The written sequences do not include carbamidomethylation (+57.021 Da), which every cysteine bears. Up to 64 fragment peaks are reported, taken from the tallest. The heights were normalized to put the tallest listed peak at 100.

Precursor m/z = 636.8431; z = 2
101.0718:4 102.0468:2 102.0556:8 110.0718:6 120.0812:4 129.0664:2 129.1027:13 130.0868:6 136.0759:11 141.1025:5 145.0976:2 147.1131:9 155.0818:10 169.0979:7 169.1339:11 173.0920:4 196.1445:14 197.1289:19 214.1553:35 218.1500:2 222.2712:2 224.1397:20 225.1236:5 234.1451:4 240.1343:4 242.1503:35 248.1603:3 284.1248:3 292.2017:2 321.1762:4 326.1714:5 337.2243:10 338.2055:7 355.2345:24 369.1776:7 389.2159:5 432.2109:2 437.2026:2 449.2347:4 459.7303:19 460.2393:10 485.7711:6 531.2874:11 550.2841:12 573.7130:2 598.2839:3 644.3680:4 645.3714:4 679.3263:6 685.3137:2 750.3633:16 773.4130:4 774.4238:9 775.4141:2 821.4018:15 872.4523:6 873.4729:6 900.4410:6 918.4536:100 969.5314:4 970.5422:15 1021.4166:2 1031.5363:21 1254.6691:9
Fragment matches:
101.0718 a1
102.0556 imm. E
129.1027 y1-H2O
130.0868 y1-NH3
141.1025 int(PA-CO)
147.1131 y1
169.0979 int(PA)
214.1553 a2
224.1397 b2-H2O
225.1236 b2-NH3
234.1451 y2
240.1343 int(PAA)
242.1503 b2
321.1762 y3
337.2243 b3-H2O
338.2055 b3-NH3
355.2345 b3
369.1776 int(PAAE)
432.2109 y4-NH3
449.2347 y4
459.7303 y9++
550.2841 y5
598.2839 int(PAAETQ)
679.3263 y6
750.3633 y7
821.4018 y8
900.4410 y9-H2O
918.4536 y9
1031.5363 y10
Candidates:
1) QLLPAAETQSSK (prob. 99%)
Chemical formula: C54H93N15O20
Precursor mass error: -0.4 ppm
Share of listed intensity explained: 67%
Bond coverage: 10 of 11
Neutral mass: 1271.672 Da
Order not fixed by the main ion series: Q1-L2

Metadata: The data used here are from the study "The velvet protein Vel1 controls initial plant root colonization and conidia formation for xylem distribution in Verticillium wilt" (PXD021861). The sample analysed here came from Verticillium dahliae JR2. Recorded for this sample: strain: JR2; material: mycelium; medium: potato dextrose medium; time: 72 h growth; extract: GFP-Trap affinity pull-down. The digesting enzyme was trypsin. Instrument of acquisition: Q Exactive HF. The software merged each recognised isotope cluster into one peak at charge 1.